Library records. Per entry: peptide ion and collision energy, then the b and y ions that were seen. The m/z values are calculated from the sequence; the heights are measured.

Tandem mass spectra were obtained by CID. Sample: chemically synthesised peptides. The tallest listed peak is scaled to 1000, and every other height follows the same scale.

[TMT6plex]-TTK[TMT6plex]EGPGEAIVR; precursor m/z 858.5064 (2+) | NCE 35
[274.187] 20 <y(2)>
[331.218] 40 <b(1)>
[371.216] 20 <y(7)(2+)>
[387.271] 30 <y(3)>
[399.727] 10 <y(8)(2+)>
[432.266] 30 <b(2)>
[458.309] 370 <y(4)>
[536.824] 10 <b(6)(2+)>
[565.335] 10 <b(7)(2+)>
[587.351] 40 <y(5)>
[629.856] 250 <b(8)(2+)>
[642.877] 100 <y(10)(2+)>
[644.373] 60 <y(6)>
[665.374] 460 <b(9)(2+)>
[693.401] 200 <y(11)(2+)>
[721.916] 600 <b(10)(2+)>
[741.425] 190 <y(7)>
[771.451] 450 <b(11)(2+)>
[789.523] 210 <b(3)>
[798.447] 1000 <y(8)>
[918.566] 720 <b(4)>
[927.489] 160 <y(9)>
[975.588] 150 <b(5)>
[1129.662] 60 <b(7)>
[1258.704] 390 <b(8)>
[1284.747] 100 <y(10)>
[1329.741] 100 <b(9)>
[1385.795] 140 <y(11)>
[1442.826] 130 <b(10)>
[1541.894] 380 <b(11)>

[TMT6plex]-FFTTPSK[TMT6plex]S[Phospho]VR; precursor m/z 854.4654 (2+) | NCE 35
[274.187] 50 <y(2)>
[377.239] 170 <b(1)>
[524.307] 100 <b(2)>
[592.816] 40 <y(8)(2+)>
[625.355] 100 <b(3)>
[666.350] 190 <y(9)(2+)>
[717.875] 110 <b(8)(2+)>
[726.402] 440 <b(4)>
[767.410] 120 <b(9)(2+)>
[798.444] 200 <y(4)>
[823.455] 1000 <b(5)>
[885.476] 160 <y(5)>
[910.487] 70 <b(6)>
[982.528] 280 <y(6)>
[1083.576] 40 <y(7)>
[1184.624] 40 <y(8)>
[1267.745] 30 <b(7)>
[1331.692] 30 <y(9)>
[1434.743] 10 <b(8)>
[1533.812] 20 <b(9)>

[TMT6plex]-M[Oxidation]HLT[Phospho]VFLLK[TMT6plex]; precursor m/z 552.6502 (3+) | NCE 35
[257.636] 20 <b(2)(2+)>
[314.178] 50 <b(3)(2+)>
[375.260] 40 <y(4)(2+)>
[376.276] 620 <y(1)>
[377.206] 110 <b(1)>
[404.685] 110 <b(4)(2+)>
[424.794] 10 <y(5)(2+)>
[454.219] 130 <b(5)(2+)>
[489.360] 1000 <y(2)>
[514.265] 480 <b(2)>
[515.301] 40 <y(6)(2+)>
[527.753] 710 <b(6)(2+)>
[584.295] 500 <b(7)(2+)>
[602.444] 570 <y(3)>
[627.349] 80 <b(3)>
[640.837] 220 <b(8)(2+)>
[749.512] 380 <y(4)>
[848.581] 60 <y(5)>
[1054.499] 10 <b(6)>

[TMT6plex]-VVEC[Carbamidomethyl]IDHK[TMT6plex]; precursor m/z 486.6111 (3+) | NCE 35
[257.171] 430 <y(2)(2+)>
[314.684] 150 <y(3)(2+)>
[329.239] 40 <b(1)>
[371.226] 60 <y(4)(2+)>
[376.276] 490 <y(1)>
[428.307] 120 <b(2)>
[451.242] 1000 <y(5)(2+)>
[513.335] 360 <y(2)>
[515.763] 20 <y(6)(2+)>
[541.779] 240 <b(7)(2+)>
[557.350] 290 <b(3)>
[565.297] 80 <y(7)(2+)>
[628.362] 260 <y(3)>
[717.380] 260 <b(4)>
[741.446] 20 <y(4)>
[830.464] 90 <b(5)>
[945.491] 260 <b(6)>

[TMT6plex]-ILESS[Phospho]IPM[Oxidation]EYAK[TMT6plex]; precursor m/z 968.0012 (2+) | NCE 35
[343.254] 188 <b(1)>
[376.276] 435 <y(1)>
[447.313] 159 <y(2)>
[456.338] 174 <b(2)>
[492.257] 29 <y(6)(2+)>
[585.381] 522 <b(3)>
[610.376] 275 <y(3)>
[632.298] 29 <y(8)(2+)>
[672.413] 290 <b(4)>
[675.814] 29 <y(9)(2+)>
[739.419] 275 <y(4)>
[740.336] 116 <y(10)(2+)>
[796.878] 101 <y(11)(2+)>
[839.411] 72 <b(5)>
[952.495] 159 <b(6)>
[983.507] 1000 <y(6)>
[1096.591] 391 <y(7)>
[1196.583] 43 <b(8)>
[1263.589] 87 <y(8)>
[1325.626] 72 <b(9)>
[1350.621] 72 <y(9)>
[1479.664] 29 <y(10)>
[1559.727] 101 <b(11)>
[1592.748] 43 <y(11)>

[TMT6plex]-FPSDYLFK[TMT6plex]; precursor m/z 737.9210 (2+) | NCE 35
[376.276] 150 <y(1)>
[377.239] 510 <b(1)>
[474.291] 20 <b(2)>
[523.344] 230 <y(2)>
[561.323] 20 <b(3)>
[636.428] 110 <y(3)>
[676.350] 790 <b(4)>
[799.492] 750 <y(4)>
[839.414] 80 <b(5)>
[914.518] 50 <y(5)>
[952.498] 90 <b(6)>
[1001.551] 40 <y(6)>
[1098.603] 1000 <y(7)>
[1099.566] 850 <b(7)>

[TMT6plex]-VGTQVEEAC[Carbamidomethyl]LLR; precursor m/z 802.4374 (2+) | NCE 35
[329.239] 210 <b(1)>
[381.202] 20 <y(6)(2+)>
[386.260] 60 <b(2)>
[401.287] 10 <y(3)>
[487.308] 260 <b(3)>
[561.318] 70 <y(4)>
[615.366] 450 <b(4)>
[632.355] 840 <y(5)>
[714.435] 370 <b(5)>
[761.397] 430 <y(6)>
[843.477] 470 <b(6)>
[890.440] 260 <y(7)>
[972.520] 710 <b(7)>
[989.508] 310 <y(8)>
[1043.557] 290 <b(8)>
[1117.567] 190 <y(9)>
[1203.588] 250 <b(9)>
[1218.615] 130 <y(10)>
[1275.636] 1000 <y(11)>
[1316.672] 240 <b(10)>
[1429.756] 270 <b(11)>

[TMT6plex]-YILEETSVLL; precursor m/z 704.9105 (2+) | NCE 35
[245.186] 286 <y(2)>
[532.334] 71 <y(5)>
[619.402] 143 <b(3)>
[661.377] 286 <y(6)>
[1065.567] 143 <b(7)>
[1164.635] 1000 <b(8)>

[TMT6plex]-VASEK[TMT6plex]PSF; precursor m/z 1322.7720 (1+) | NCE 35
[400.276] 10 <b(2)>
[487.308] 30 <b(3)>
[616.350] 90 <b(4)>
[707.429] 160 <y(4)>
[836.472] 30 <y(5)>
[923.504] 90 <y(6)>
[973.608] 1000 <b(5)>
[994.541] 180 <y(7)>
[1070.661] 40 <b(6)>
[1157.693] 100 <b(7)>

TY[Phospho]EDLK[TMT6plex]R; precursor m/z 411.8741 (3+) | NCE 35
[175.119] 90 <y(1)>
[266.692] 50 <y(2)(2+)>
[323.234] 790 <y(3)(2+)>
[345.085] 210 <b(2)>
[380.748] 230 <y(4)(2+)>
[445.269] 1000 <y(5)(2+)>
[474.127] 40 <b(3)>
[530.252] 50 <b(6)(2+)>
[566.784] 700 <y(6)(2+)>
[589.154] 140 <b(4)>

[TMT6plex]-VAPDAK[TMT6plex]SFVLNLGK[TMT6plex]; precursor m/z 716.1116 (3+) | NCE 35
[329.239] 111 <b(1)>
[330.716] 22 <y(4)(2+)>
[376.276] 556 <y(1)>
[387.258] 22 <y(5)(2+)>
[400.276] 133 <b(2)>
[433.297] 333 <y(2)>
[436.792] 89 <y(6)(2+)>
[497.328] 22 <b(3)>
[520.829] 178 <b(6)(2+)>
[546.381] 178 <y(3)>
[553.842] 67 <y(8)(2+)>
[564.345] 244 <b(7)(2+)>
[612.355] 67 <b(4)>
[637.879] 511 <b(8)(2+)>
[660.424] 489 <y(4)>
[683.393] 244 <b(5)>
[687.413] 1000 <b(9)(2+)>
[732.471] 44 <y(9)(2+)>
[743.955] 333 <b(10)(2+)>
[767.990] 44 <y(10)(2+)>
[773.508] 444 <y(5)>
[800.977] 533 <b(11)(2+)>
[825.503] 22 <y(11)(2+)>
[857.519] 511 <b(12)(2+)>
[872.577] 244 <y(6)>
[874.030] 111 <y(12)(2+)>
[886.030] 267 <b(13)(2+)>
[909.548] 44 <y(13)(2+)>
[1019.645] 67 <y(7)>
[1040.651] 22 <b(6)>
[1106.677] 67 <y(8)>
[1274.751] 311 <b(8)>
[1373.819] 22 <b(9)>

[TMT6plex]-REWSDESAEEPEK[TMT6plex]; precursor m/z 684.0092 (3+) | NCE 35
[258.161] 10 <b(2)(2+)>
[301.689] 180 <y(3)(2+)>
[366.210] 10 <y(4)(2+)>
[376.276] 160 <y(1)>
[394.716] 10 <b(4)(2+)>
[452.230] 540 <b(5)(2+)>
[505.318] 80 <y(2)>
[509.766] 40 <y(7)(2+)>
[515.314] 30 <b(2)>
[516.751] 120 <b(6)(2+)>
[560.267] 80 <b(7)(2+)>
[574.288] 20 <y(8)(2+)>
[595.786] 150 <b(8)(2+)>
[602.371] 690 <y(3)>
[631.801] 250 <y(9)(2+)>
[660.307] 460 <b(9)(2+)>
[701.393] 40 <b(3)>
[724.828] 1000 <b(10)(2+)>
[731.414] 120 <y(4)>
[768.357] 50 <y(11)(2+)>
[837.876] 50 <b(12)(2+)>
[860.456] 80 <y(5)>
[903.452] 50 <b(5)>
[931.493] 20 <y(6)>
[1018.525] 30 <y(7)>
[1119.527] 20 <b(7)>
[1147.568] 80 <y(8)>
[1190.564] 20 <b(8)>
[1319.607] 20 <b(9)>
[1448.649] 50 <b(10)>